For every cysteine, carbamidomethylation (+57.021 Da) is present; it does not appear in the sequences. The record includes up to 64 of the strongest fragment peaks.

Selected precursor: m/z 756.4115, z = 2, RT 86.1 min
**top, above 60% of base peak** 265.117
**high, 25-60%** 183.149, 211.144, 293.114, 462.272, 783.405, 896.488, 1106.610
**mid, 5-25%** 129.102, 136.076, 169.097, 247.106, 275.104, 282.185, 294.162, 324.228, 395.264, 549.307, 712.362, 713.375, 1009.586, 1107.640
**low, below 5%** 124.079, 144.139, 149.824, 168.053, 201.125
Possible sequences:
1. EYIPLLAYSPAFK - 0.99
PTMs: none | Formula: C75H110N14O19 | Monoisotopic mass: 1510.8072 Da | Matched intensity: 84% | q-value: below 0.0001 | Organism: Streptococcus pneumoniae | Neutral mass: 1510.808 Da | Order not shown by the fragments: E1-Y2, P10-K13
Annotation:
mz,ion
462.272,y4
549.307,y5 +S
712.362,y6 +Y
783.405,y7 +A
896.488,y8 +L
1009.586,y9 +L
1106.610,y10 +P
293.114,b2 +EY
129.102,y1-H2O
275.104,b2-H2O
265.117,a2
169.097,int PA
183.149,int IP-CO
211.144,int IP
324.228,int IPL
395.264,int PLLA
136.076,imm(Y)

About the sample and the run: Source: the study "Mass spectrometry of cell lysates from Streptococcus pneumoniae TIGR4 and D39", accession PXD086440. The study's record names Streptococcus pneumoniae TIGR4 and Streptococcus pneumoniae D39. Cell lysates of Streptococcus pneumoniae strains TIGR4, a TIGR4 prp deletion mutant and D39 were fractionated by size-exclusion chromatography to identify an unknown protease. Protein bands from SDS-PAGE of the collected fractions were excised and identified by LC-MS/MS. Experimental condition: strain: TIGR4; genotype: wild type; material: cell lysate; extract: size-exclusion fractions 4-5, >10 kDa, SDS-PAGE band. Protease for the digest: trypsin. Instrument | Q Exactive HF.